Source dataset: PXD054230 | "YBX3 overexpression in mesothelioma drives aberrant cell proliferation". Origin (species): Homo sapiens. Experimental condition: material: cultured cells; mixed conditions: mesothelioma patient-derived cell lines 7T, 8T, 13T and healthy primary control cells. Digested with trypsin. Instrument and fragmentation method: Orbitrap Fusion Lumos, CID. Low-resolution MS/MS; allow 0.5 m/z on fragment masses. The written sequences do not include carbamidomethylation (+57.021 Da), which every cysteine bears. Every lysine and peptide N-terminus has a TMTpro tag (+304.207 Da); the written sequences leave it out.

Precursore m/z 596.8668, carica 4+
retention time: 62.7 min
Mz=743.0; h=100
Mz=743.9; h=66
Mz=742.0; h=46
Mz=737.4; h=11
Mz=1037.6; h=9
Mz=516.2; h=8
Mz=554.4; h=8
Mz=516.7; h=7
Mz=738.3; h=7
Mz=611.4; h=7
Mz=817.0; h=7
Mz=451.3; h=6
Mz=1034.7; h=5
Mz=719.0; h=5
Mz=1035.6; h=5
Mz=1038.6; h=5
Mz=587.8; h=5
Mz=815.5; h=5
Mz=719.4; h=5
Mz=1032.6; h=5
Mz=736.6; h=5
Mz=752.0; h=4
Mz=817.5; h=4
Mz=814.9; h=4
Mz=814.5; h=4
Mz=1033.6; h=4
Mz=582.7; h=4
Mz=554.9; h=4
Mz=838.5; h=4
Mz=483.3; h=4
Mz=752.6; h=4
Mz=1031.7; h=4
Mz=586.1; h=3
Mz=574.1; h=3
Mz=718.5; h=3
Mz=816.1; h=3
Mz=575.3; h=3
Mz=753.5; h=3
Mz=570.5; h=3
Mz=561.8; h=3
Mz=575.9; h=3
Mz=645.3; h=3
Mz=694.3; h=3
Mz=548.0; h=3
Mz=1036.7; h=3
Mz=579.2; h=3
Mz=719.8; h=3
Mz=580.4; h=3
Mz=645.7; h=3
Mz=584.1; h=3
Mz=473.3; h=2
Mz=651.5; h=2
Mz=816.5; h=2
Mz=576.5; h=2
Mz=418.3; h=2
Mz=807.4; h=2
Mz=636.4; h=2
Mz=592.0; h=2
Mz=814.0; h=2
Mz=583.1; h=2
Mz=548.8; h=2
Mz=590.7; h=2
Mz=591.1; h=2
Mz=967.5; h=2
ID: KTKFENLCK - good, 90%
Elemental formula: C83[13C]28H186N18[15N]8O27S; Calculated mass: 2383.4404 Da; Precursor error: -1.0 ppm; Intensity explained: 6%; Bond coverage: 4 of 8; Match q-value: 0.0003; Measured neutral mass: 2383.438 Da
Assigned peaks: 451.3 [y1], 611.4 [y2], 737.4 [b1], 967.5 [y5]